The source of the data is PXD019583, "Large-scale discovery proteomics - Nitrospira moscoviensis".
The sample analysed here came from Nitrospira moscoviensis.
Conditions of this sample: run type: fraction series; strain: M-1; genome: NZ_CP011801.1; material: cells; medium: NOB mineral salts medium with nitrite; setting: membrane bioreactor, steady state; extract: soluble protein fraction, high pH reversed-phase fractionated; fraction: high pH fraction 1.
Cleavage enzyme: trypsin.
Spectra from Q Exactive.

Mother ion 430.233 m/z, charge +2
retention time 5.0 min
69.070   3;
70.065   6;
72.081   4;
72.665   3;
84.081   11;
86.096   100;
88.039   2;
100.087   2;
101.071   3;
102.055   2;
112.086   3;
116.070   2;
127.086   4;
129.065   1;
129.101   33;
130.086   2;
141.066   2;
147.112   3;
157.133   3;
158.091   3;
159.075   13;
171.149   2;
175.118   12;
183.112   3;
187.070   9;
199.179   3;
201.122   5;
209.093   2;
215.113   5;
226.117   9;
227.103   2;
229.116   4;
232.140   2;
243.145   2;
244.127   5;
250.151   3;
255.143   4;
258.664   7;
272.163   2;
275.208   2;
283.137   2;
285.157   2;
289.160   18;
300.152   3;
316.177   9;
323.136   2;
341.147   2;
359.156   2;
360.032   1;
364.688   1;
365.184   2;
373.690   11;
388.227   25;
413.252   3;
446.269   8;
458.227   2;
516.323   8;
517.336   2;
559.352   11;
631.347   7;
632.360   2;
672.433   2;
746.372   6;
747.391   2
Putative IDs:
  IDDKVGGR (0.99)
Modifications: none
Backbone bonds with an ion: 7 of 7
From protein: ATP synthase subunit alpha (atpA, A0A0K2G725)
Protein positions: 481-488
Neutral mass: 858.451 Da
Marked peaks: 175.12 (y1), 232.14 (y2), 289.16 (y3), 388.23 (y4), 516.32 (y5), 258.66 (y5++), 631.35 (y6), 316.18 (y6++), 746.37 (y7), 373.69 (y7++), 229.12 (b2), 158.09 (y1-NH3), 215.11 (y2-NH3), 250.15 (y5-NH3++), 364.69 (y7-H2O++), 201.12 (a2), 244.13 (internal-DK), 359.16 (internal-DDK), 72.08 (Imm-V), 84.08 (Imm-K-NH3), 86.10 (Imm-L/I), 88.04 (Imm-D), 112.09 (Imm-R-NH3)
Probably mixed in: DAILGNKK (2+, m/z 429.75): 147.11 (y1), 187.07 (b2), 300.15 (b3), 446.27 (y4), 559.35 (y5), 672.43 (y6)